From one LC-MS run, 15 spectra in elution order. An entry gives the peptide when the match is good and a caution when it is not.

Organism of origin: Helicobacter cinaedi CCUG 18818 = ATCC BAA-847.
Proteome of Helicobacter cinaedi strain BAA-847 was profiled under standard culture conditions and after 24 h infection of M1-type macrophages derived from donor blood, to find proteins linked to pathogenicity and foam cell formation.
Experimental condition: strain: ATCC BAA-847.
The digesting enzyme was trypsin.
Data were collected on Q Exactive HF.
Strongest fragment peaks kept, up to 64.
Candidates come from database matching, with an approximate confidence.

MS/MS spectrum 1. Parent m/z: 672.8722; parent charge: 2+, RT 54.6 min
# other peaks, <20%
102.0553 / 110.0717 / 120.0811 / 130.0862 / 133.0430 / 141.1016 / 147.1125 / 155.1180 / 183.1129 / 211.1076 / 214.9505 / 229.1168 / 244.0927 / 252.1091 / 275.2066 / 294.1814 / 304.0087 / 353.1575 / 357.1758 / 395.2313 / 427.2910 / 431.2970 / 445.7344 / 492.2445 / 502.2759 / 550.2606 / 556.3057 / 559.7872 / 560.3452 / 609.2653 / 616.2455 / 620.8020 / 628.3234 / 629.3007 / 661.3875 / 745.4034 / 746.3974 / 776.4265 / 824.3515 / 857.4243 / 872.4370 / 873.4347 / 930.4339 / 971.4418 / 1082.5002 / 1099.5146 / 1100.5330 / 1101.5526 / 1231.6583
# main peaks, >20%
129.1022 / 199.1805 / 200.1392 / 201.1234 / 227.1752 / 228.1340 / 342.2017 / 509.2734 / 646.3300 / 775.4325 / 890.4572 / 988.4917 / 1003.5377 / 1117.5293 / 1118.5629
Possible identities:
- LLDIN[+0.9840]NTEGVKK, 75%
- LLDINN[+0.9840]TEGVKK, 20%
The fragments leave the site open.
Matched peaks, assuming the first:
102.0553,imm E
129.1022,y1-H2O
130.0862,y1-NH3
147.1125,y1
199.1805,a2
201.1234,internal LD-CO
227.1752,b2
229.1168,internal LD
275.2066,y2
342.2017,b3
431.2970,y4
445.7344,y8++
502.2759,y9++
559.7872,y10++
560.3452,y5
661.3875,y6
775.4325,y7
872.4370,y8-H2O
873.4347,y8-NH3
890.4572,y8
1003.5377,y9
1101.5526,y10-NH3
1118.5629,y10
1231.6583,y11

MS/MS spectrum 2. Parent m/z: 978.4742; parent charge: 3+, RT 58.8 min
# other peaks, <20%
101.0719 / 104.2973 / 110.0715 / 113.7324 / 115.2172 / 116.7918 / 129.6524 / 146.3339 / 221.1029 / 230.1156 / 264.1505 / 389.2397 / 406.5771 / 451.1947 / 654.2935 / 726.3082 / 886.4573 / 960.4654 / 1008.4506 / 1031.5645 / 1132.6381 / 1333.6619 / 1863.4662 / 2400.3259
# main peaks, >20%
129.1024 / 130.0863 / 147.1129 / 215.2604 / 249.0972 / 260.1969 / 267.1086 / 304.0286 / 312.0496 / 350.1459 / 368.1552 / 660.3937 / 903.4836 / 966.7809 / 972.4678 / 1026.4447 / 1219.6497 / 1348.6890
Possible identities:
- EHTTQENSVESTQIESTKQDSALEIK at M+1, 99%
Matched peaks:
101.0719,imm Q
110.0715,imm H
129.1024,y1-H2O
130.0863,y1-NH3
147.1129,y1
230.1156,internal TQ
249.0972,b2-H2O
260.1969,y2
267.1086,b2
350.1459,b3-H2O
368.1552,b3
389.2397,y3
451.1947,b4-H2O
660.3937,y6
726.3082,b6
886.4573,y8-NH3
903.4836,y8
972.4678,prec-NH3+++
1008.4506,b9-H2O
1026.4447,b9
1031.5645,y9
1132.6381,y10
1219.6497,y11
1333.6619,y24++
1348.6890,y12

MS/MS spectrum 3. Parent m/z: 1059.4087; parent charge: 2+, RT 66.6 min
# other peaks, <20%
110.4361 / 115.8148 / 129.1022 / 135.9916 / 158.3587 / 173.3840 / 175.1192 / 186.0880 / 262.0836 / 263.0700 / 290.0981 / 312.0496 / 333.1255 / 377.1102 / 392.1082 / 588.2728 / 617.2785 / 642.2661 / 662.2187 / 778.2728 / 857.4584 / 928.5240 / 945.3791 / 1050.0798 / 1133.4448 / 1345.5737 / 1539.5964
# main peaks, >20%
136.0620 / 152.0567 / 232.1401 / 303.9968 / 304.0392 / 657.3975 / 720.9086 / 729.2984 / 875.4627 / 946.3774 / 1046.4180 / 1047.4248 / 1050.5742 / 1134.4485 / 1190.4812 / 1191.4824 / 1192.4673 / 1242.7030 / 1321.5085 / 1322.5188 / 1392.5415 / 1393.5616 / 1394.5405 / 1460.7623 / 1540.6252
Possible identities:
- ANM[+15.9949]DEFAMGSTSESSC[+57.0215]YGR at M+2, 99%
Matched peaks:
175.1192,y1
186.0880,b2
232.1401,y2
333.1255,b3
377.1102,internal NM[+15.9949]D
642.2661,y5
729.2984,y6
778.2728,b7-NH3
945.3791,y8
946.3774,y8 iso1
1046.4180,y9
1047.4248,y9 iso1
1133.4448,y10
1134.4485,y10 iso1
1190.4812,y11
1191.4824,y11 iso1
1321.5085,y12
1322.5188,y12 iso1
1392.5415,y13
1539.5964,y14

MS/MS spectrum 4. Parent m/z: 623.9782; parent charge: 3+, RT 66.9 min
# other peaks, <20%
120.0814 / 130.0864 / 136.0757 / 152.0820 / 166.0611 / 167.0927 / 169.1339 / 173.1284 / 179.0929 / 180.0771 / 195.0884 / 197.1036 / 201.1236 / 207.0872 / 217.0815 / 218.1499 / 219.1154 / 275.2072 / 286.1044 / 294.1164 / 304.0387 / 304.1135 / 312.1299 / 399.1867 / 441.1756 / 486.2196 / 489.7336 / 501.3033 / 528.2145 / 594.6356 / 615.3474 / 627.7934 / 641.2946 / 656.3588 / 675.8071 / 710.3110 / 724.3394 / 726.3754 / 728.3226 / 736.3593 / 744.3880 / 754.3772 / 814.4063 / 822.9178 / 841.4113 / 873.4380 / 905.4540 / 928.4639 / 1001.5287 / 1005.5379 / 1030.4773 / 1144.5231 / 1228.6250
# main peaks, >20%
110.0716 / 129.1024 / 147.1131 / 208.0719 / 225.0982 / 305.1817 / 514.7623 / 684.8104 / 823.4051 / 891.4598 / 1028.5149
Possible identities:
- SHSESISIHFENPVSAK at M+1, 99%
Matched peaks:
110.0716,imm H
120.0814,imm F
129.1024,y1-H2O
130.0864,y1-NH3
147.1131,y1
197.1036,a2
201.1236,y2-NH3
207.0872,b2-H2O
217.0815,internal SE
218.1499,y2
225.0982,b2
286.1044,internal SES-H2O
294.1164,b3-H2O
304.1135,internal SES
305.1817,y3
312.1299,b3
441.1756,b4
489.7336,b9++
501.3033,y5
514.7623,y9++
594.6356,y16+++
615.3474,y6
627.7934,b11++
641.2946,b6
675.8071,b12-H2O++
684.8104,b12++
710.3110,b7-H2O
724.3394,b13-H2O++
726.3754,y7-H2O
728.3226,b7
744.3880,y7
814.4063,y15-NH3++
822.9178,y15++
823.4051,b8-H2O
841.4113,b8
873.4380,y8-H2O
891.4598,y8
1028.5149,y9
1228.6250,y11

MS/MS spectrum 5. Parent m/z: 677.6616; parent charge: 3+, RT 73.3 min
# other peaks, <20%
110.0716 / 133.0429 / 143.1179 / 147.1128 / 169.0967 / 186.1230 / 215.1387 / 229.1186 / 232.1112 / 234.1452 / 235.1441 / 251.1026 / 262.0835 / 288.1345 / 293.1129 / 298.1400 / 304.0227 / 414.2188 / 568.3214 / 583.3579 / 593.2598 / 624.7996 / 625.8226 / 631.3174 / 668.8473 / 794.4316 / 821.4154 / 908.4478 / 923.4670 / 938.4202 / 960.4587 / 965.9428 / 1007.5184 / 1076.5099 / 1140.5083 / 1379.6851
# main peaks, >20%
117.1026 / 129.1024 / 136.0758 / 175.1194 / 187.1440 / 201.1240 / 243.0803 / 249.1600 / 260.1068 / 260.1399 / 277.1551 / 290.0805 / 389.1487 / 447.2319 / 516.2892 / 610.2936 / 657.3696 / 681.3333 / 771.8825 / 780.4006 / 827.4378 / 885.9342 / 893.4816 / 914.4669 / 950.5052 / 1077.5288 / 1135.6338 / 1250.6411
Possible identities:
- VC[+57.0215]EVYEN[+0.9840]GKGLVAYSQGR at M+1, 90%
Matched peaks:
133.0429,imm C(cam)
136.0758,imm Y
175.1194,y1
186.1230,internal GK
201.1240,internal EV-CO
229.1186,internal EV
232.1112,a2
251.1026,internal YS
260.1068,b2
262.0835,internal C[+57.0215]E-CO
290.0805,internal C[+57.0215]E
293.1129,internal YE
389.1487,b3
447.2319,y4
568.3214,y11++
593.2598,y5-NH3
610.2936,y5
625.8226,y12++
681.3333,y6
771.8825,y14++
780.4006,y7
821.4154,y15++
885.9342,y16++
893.4816,y8
950.5052,y9
965.9428,y17++
1135.6338,y11
1250.6411,y12
1379.6851,y13

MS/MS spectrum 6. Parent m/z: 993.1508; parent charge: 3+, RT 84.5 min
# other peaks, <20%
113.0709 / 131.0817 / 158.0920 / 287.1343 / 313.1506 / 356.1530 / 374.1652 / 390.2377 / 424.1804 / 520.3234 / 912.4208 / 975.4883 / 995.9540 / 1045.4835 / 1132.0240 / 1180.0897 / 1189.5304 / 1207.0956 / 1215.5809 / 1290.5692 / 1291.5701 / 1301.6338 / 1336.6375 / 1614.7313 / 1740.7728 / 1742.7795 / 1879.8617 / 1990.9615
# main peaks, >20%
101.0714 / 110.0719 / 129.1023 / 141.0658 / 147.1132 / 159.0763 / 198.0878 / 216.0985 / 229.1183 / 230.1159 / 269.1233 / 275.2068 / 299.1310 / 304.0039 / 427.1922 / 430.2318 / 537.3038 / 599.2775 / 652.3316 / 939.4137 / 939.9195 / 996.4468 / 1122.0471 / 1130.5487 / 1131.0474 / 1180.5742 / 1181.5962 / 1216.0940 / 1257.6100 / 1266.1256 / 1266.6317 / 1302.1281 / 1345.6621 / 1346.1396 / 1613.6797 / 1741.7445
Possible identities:
- GTQSATAVGLVLHGAGQHTNYEMDFDKK at M+2, 70%
- GTQSATAVGLVLHGAGQ[+0.9840]HTNYEMDFDKK at M+1, 25%
A deamidated peptide is hard to tell from a heavier isotope of the unmodified one.
Matched peaks, assuming the first:
101.0714,imm Q
110.0719,imm H
129.1023,y1-H2O
131.0817,a2
141.0658,b2-H2O
147.1132,y1
159.0763,b2
198.0878,internal QS-H2O
216.0985,internal QS
230.1159,internal TQ
269.1233,b3-H2O
275.2068,y2
287.1343,b3
356.1530,b4-H2O
374.1652,b4
390.2377,y3
427.1922,b5-H2O
537.3038,y4
599.2775,b7-H2O
652.3316,y5
912.4208,y7
939.4137,y16++
939.9195,y16++ iso1
995.9540,y17++
996.4468,y17++ iso1
1045.4835,y18++
1122.0471,y20-NH3++
1130.5487,y20++
1131.0474,y20++ iso1
1180.0897,y21++
1189.5304,y9
1207.0956,y22-NH3++
1215.5809,y22++
1257.6100,y23-NH3++
1266.1256,y23++
1266.6317,y23++ iso1
1290.5692,y10
1291.5701,y10 iso1
1301.6338,y24++
1302.1281,y24++ iso1
1336.6375,y25-NH3++
1740.7728,y15

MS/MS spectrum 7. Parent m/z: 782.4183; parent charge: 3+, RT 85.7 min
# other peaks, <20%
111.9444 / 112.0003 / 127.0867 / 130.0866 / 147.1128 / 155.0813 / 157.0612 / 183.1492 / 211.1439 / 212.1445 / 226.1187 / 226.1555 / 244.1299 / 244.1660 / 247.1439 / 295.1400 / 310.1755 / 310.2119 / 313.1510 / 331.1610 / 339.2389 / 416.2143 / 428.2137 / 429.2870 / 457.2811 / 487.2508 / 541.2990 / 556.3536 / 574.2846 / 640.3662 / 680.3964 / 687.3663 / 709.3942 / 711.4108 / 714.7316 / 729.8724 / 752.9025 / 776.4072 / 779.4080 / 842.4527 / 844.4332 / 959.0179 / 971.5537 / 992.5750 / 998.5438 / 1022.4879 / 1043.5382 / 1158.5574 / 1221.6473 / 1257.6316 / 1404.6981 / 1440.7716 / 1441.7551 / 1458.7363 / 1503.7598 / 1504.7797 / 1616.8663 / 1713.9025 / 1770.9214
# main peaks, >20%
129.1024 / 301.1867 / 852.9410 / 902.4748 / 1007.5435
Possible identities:
- SDKPIVFVGAMRPSTALSADGPK at M+1, 99%
Matched peaks:
127.0867,internal GP-CO
129.1024,y1-H2O
130.0866,y1-NH3
147.1128,y1
155.0813,internal GP
183.1492,internal PI-CO
211.1439,internal PI
226.1555,y2-H2O
244.1299,y5++
244.1660,y2
247.1439,internal VF
301.1867,y3
310.2119,internal PIV
313.1510,b3-H2O
331.1610,b3
339.2389,internal KPI
416.2143,y4
428.2137,b4
457.2811,internal PIVF
487.2508,y5
541.2990,b5
556.3536,internal PIVFV
574.2846,y6
640.3662,b6
687.3663,y7
714.7316,y21+++
729.8724,y15++
776.4072,prec-NH3+++
779.4080,y16++
844.4332,y17-NH3++
852.9410,y17++
902.4748,y18++
959.0179,y19++
998.5438,y20-H2O++
1007.5435,y20++
1043.5382,y11
1458.7363,y15

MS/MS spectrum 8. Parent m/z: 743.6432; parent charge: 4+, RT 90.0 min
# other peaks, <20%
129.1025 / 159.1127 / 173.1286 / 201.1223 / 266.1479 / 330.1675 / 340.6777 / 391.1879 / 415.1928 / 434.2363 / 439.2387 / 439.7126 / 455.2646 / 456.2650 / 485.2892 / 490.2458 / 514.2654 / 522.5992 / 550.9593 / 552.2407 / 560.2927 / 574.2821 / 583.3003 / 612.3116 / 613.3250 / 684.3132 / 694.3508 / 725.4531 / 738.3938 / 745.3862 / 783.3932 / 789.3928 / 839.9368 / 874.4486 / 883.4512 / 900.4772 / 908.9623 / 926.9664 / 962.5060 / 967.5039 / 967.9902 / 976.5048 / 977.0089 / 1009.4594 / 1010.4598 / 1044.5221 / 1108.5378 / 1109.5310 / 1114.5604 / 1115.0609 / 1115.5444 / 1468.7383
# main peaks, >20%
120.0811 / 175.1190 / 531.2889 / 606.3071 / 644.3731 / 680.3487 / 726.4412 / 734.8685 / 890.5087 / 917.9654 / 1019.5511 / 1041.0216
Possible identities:
- REEHKPPTLHQDPLSSVEFVLPSTAR at M+1, 99%
Matched peaks:
120.0811,imm F
173.1286,internal LS-CO
175.1190,y1
201.1223,internal LS
266.1479,y5++
340.6777,b5++
415.1928,b3
434.2363,y4
490.2458,b12+++
514.2654,y5-NH3
522.5992,b13+++
531.2889,y5
560.2927,b14+++
613.3250,b10++
644.3731,y6
680.3487,b5
694.3508,b18+++
734.8685,b12++
783.3932,b13++
839.9368,b14++
874.4486,b7
883.4512,b15++
890.5087,y8
917.9654,b16-H2O++
926.9664,b16++
967.5039,b17-H2O++
967.9902,b17-NH3++
976.5048,b17++
977.0089,b17++ iso1
1019.5511,y9
1041.0216,b18++
1114.5604,b19++
1115.0609,b19++ iso1
1468.7383,b12

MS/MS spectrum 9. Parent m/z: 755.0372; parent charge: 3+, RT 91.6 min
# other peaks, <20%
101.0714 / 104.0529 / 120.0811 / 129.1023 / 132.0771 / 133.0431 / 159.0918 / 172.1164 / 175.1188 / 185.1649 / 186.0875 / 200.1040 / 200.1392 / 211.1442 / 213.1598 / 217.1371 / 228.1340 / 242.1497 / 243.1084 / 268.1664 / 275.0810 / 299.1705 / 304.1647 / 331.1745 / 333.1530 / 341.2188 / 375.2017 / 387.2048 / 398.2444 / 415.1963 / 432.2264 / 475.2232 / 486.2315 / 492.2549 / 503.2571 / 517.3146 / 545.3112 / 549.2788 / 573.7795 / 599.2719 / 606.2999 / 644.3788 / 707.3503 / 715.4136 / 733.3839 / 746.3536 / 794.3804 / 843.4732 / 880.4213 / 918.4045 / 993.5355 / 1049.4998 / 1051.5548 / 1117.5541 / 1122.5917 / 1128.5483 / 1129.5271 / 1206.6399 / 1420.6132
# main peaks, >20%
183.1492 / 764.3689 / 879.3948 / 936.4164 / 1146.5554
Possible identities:
- VIQGFVAQGGC[+57.0215]PIGN[+0.9840]GTGGPGYR, 99%
Matched peaks:
101.0714,imm Q
120.0811,imm F
133.0431,imm C(cam)
175.1188,y1
183.1492,internal PI-CO
185.1649,a2
186.0875,internal QG
200.1040,internal AQ
211.1442,internal PI
213.1598,b2
242.1497,internal IQ
243.1084,internal QGG
268.1664,internal PIG
275.0810,internal GGC[+57.0215]
299.1705,internal IQG
304.1647,internal GFV
333.1530,internal QGF
341.2188,b3
375.2017,internal GFVA
398.2444,b4
432.2264,internal QGFV
492.2549,y4
517.3146,a5
545.3112,b5
549.2788,y5
573.7795,y12++
606.2999,y6
644.3788,b6
707.3503,y7
715.4136,b7
746.3536,y8-H2O
764.3689,y8
843.4732,b8
879.3948,y9
918.4045,y10-H2O
936.4164,y10
1049.4998,y11
1117.5541,b11
1128.5483,y12-H2O
1129.5271,y12-NH3
1146.5554,y12

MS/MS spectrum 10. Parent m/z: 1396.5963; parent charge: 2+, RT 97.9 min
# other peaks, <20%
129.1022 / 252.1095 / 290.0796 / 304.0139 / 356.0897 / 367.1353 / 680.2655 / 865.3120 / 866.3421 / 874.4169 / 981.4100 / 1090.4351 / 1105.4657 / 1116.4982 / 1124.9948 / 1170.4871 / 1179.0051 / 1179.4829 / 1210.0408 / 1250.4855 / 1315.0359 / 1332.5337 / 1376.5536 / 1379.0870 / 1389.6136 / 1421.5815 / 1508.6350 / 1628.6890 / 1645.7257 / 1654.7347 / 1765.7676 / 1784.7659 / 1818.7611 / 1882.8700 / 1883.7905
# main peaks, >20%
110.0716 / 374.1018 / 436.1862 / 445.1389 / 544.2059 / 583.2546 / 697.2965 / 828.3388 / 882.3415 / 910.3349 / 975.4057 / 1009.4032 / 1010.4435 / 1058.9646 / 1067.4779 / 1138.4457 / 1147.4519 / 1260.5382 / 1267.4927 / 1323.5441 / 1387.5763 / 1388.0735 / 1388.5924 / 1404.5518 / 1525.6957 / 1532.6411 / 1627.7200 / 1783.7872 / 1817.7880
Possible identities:
- C[+39.9949]TEAVDNHVEEHKLGDFMNFC[+57.0215]EK, 70%
Matched peaks:
110.0716,imm H
129.1022,y1-H2O
252.1095,internal NH
290.0796,internal C[+57.0215]E
356.0897,b3-H2O
367.1353,internal DNH
374.1018,b3
436.1862,y3
445.1389,b4
544.2059,b5
583.2546,y4
680.2655,y5-NH3
697.2965,y5
828.3388,y6
882.3415,a8
910.3349,b8
975.4057,y7
981.4100,a9
1009.4032,b9
1058.9646,y17-NH3++
1067.4779,y17++
1090.4351,y8
1105.4657,b19++
1124.9948,y18++
1138.4457,b10
1147.4519,y9
1170.4871,b20-NH3++
1179.0051,b20++
1210.0408,y20++
1260.5382,y10
1267.4927,b11
1315.0359,b22-NH3++
1323.5441,b22++
1376.5536,a12
1387.5763,prec-H2O++
1388.0735,prec-NH3++
1404.5518,b12
1525.6957,y12
1532.6411,b13
1627.7200,b14-H2O
1628.6890,b14-NH3
1645.7257,b14
1654.7347,y13
1765.7676,y14-H2O
1783.7872,y14
1817.7880,b16

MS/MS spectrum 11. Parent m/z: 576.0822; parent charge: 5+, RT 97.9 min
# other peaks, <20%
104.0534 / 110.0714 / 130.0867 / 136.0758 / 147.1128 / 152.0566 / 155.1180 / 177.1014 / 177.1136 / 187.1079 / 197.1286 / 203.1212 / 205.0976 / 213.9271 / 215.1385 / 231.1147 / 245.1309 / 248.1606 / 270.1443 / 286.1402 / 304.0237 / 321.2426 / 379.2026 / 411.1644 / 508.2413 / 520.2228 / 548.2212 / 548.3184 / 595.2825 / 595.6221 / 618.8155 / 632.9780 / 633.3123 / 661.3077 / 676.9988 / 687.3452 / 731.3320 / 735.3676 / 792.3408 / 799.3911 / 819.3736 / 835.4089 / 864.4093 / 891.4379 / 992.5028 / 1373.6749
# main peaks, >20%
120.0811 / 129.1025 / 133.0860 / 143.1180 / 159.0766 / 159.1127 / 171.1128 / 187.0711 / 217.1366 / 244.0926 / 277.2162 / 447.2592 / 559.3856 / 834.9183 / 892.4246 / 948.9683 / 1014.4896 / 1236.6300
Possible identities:
- AVDAGFTSVMIDASHHPFKENLEMTK at M+1, 99%
Matched peaks:
104.0534,imm M
110.0714,imm H
120.0811,imm F
129.1025,y1-H2O
130.0867,y1-NH3
143.1180,a2
147.1128,y1
159.0766,internal AS
159.1127,internal SV-CO
171.1128,b2
177.1014,internal GF-CO
187.0711,internal DA
187.1079,internal SV
203.1212,internal VM-CO
205.0976,internal GF
217.1366,internal MI-CO
231.1147,internal VM
244.0926,internal EN
245.1309,internal MI
248.1606,y2
286.1402,b3
379.2026,y3
411.1644,internal DASH
508.2413,y4
595.2825,y15+++
595.6221,y15+++ iso1
618.8155,y10++
632.9780,y16+++
633.3123,y16+++ iso1
687.3452,y11++
731.3320,b8-H2O
735.3676,y6
799.3911,y13++
834.9183,y14++
864.4093,y7
892.4246,y15++
948.9683,y16++
992.5028,y8
1014.4896,y17++
1236.6300,y10
1373.6749,y11

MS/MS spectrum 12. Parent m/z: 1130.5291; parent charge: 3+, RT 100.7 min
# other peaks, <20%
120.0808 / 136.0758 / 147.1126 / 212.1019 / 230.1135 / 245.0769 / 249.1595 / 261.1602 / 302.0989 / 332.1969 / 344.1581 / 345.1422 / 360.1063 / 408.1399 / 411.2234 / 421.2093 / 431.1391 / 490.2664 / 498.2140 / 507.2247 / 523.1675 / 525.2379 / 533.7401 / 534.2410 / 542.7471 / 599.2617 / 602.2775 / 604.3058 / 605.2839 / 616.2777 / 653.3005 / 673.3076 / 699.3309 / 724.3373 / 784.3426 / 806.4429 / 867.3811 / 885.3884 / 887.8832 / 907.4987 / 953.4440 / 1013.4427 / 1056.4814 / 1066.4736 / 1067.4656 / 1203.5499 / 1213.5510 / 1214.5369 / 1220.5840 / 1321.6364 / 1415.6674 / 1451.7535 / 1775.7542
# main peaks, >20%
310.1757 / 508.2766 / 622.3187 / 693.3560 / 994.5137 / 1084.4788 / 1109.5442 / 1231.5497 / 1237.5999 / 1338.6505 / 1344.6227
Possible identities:
- MTQHTGQTQAFLADDEYLTQDSTLANPTYK at M+1, 99%
Matched peaks:
120.0808,imm F
136.0758,imm Y
147.1126,y1
212.1019,internal NP
230.1135,internal TQ
245.0769,internal DE
261.1602,internal FL
302.0989,internal ADD
310.1757,y2
332.1969,internal AFL
345.1422,internal TQD
360.1063,internal DDE
408.1399,internal DEY
411.2234,y3
431.1391,internal ADDE
490.2664,y4-H2O
498.2140,b4
507.2247,b9++
508.2766,y4
523.1675,internal DDEY
533.7401,b10-H2O++
534.2410,b10-NH3++
542.7471,b10++
599.2617,b5
604.3058,y5-H2O
605.2839,y5-NH3
616.2777,b11++
622.3187,y5
693.3560,y6
699.3309,b13-H2O++
784.3426,b7
806.4429,y7
867.3811,b8-H2O
885.3884,b8
887.8832,b16++
907.4987,y8
994.5137,y9
1013.4427,b9
1056.4814,a10
1066.4736,b10-H2O
1067.4656,b10-NH3
1084.4788,b10
1109.5442,y10
1203.5499,a11
1213.5510,b11-H2O
1214.5369,b11-NH3
1220.5840,y11-NH3
1231.5497,b11
1237.5999,y11
1321.6364,y12-NH3
1338.6505,y12
1344.6227,b12
1415.6674,b13
1451.7535,y13

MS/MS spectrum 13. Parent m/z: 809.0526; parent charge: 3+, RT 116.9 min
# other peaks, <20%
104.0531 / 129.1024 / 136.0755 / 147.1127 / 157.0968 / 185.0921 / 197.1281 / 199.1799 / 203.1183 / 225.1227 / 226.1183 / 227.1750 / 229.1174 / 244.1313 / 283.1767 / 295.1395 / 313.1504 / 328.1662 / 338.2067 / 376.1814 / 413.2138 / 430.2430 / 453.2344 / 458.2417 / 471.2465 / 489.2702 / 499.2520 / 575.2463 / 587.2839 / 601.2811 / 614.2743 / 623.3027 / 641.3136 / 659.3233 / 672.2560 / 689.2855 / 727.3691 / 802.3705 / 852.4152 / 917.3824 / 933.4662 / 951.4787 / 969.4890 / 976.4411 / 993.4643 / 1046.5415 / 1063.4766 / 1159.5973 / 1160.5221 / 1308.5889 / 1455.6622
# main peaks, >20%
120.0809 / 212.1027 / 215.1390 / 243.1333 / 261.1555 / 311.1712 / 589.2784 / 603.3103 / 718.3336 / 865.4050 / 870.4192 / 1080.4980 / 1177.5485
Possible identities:
- EILDSTPNVFMPSQFDNLDNK at M+1, 99%
Matched peaks:
104.0531,imm M
120.0809,imm F
129.1024,y1-H2O
147.1127,y1
157.0968,internal PS-CO
185.0921,internal PS
199.1799,internal IL-CO
212.1027,internal PN
215.1390,a2
225.1227,b2-H2O
227.1750,internal IL
229.1174,internal LD
243.1333,b2
244.1313,y2-NH3
261.1555,y2
295.1395,internal TPN-H2O
311.1712,internal PNV
313.1504,internal TPN
338.2067,b3-H2O
376.1814,y3
453.2344,b4-H2O
458.2417,internal PNVF
471.2465,b4
489.2702,y4
575.2463,internal PSQFD
589.2784,y10++
603.3103,y5
641.3136,b6-H2O
659.3233,b6
689.2855,internal PSQFDN
718.3336,y6
852.4152,b8-H2O
865.4050,y7
870.4192,b8
951.4787,b9-H2O
969.4890,b9
976.4411,y8-NH3
993.4643,y8
1063.4766,y9-NH3
1080.4980,y9
1160.5221,y10-NH3
1177.5485,y10
1308.5889,y11
1455.6622,y12

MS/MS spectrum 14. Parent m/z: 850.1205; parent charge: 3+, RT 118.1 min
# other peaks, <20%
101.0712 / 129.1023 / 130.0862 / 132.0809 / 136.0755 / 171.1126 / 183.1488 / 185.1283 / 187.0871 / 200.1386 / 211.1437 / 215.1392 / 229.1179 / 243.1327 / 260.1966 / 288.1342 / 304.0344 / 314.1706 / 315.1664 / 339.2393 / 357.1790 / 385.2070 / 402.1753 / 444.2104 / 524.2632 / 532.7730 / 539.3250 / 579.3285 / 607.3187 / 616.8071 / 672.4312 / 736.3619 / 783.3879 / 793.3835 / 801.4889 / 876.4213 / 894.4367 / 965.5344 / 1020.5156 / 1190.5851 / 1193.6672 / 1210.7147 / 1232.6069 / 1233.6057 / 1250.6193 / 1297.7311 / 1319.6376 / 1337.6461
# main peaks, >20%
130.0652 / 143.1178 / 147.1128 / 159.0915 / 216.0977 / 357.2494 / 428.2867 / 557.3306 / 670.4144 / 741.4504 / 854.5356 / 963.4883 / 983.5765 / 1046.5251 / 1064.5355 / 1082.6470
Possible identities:
- AVADLHENLTWSQVEIALEAPLK at M+1, 99%
Matched peaks:
101.0712,imm Q
129.1023,y1-H2O
130.0862,y1-NH3
143.1178,a2
147.1128,y1
159.0915,imm W
171.1126,b2
183.1488,internal PL-CO
185.1283,internal IA
211.1437,internal PL
215.1392,internal LT
216.0977,internal SQ
229.1179,internal DL
243.1327,internal EI
260.1966,y2
288.1342,internal TW
314.1706,internal EIA
315.1664,internal SQV
339.2393,y3-H2O
357.1790,b4
357.2494,y3
385.2070,internal ALEA
402.1753,internal WSQ
428.2867,y4
444.2104,internal SQVE
524.2632,b10-NH3++
532.7730,b10++
557.3306,y5
579.3285,a6
607.3187,b6
616.8071,b11-H2O++
670.4144,y6
736.3619,b7
741.4504,y7
854.5356,y8
963.4883,b9
983.5765,y9
1046.5251,b10-H2O
1064.5355,b10
1082.6470,y10
1193.6672,y11-NH3
1210.7147,y11
1232.6069,b11-H2O
1233.6057,b11-H2O iso1
1250.6193,b11
1297.7311,y12
1319.6376,b12-H2O
1337.6461,b12

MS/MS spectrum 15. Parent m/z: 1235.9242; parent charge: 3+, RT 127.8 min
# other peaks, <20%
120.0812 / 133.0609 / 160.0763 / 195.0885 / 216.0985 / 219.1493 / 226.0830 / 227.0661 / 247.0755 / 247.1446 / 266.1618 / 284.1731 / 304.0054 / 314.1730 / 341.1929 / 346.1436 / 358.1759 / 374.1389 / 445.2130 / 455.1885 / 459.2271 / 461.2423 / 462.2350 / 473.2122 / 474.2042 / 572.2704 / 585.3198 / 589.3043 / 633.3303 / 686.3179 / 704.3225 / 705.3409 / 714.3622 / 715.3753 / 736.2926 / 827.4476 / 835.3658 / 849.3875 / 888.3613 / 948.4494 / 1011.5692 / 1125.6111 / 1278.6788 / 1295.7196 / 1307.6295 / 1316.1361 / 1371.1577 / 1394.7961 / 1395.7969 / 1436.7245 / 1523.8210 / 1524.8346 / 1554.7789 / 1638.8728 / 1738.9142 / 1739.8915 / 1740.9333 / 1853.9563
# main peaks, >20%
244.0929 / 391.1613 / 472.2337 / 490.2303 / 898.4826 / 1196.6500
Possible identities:
- DQFVVDMIQGGAGTSTNMNTN[+0.9840]EVVANLALEIMGHK, 65%
- DQFVVDMIQGGAGTSTNMN[+0.9840]TNEVVANLALEIMGHK, 25%
The fragments leave the site open.
Matched peaks, assuming the first:
120.0812,imm F
195.0885,internal GH
216.0985,a2
219.1493,internal FV-CO
226.0830,b2-H2O
227.0661,b2-NH3
244.0929,b2
247.0755,internal DM
247.1446,internal FV
266.1618,y2-H2O
284.1731,y2
314.1730,internal VVD
341.1929,y3
346.1436,internal VDM
374.1389,b3-NH3
391.1613,b3
445.2130,internal VVDM
459.2271,internal VDMI
461.2423,internal FVVD
462.2350,a4
472.2337,y4
490.2303,b4
572.2704,b5-NH3
585.3198,y5
589.3043,b5
686.3179,b6-H2O
704.3225,b6
714.3622,y6
827.4476,y7
835.3658,b7
898.4826,y8
948.4494,b8
1011.5692,y9
1125.6111,y10
1196.6500,y11
1278.6788,y12-NH3
1295.7196,y12
1371.1577,y27-NH3++
1394.7961,y13
1395.7969,y13 iso1
1523.8210,y14
1524.8346,y14 iso1
1638.8728,y15
1739.8915,y16
1853.9563,y17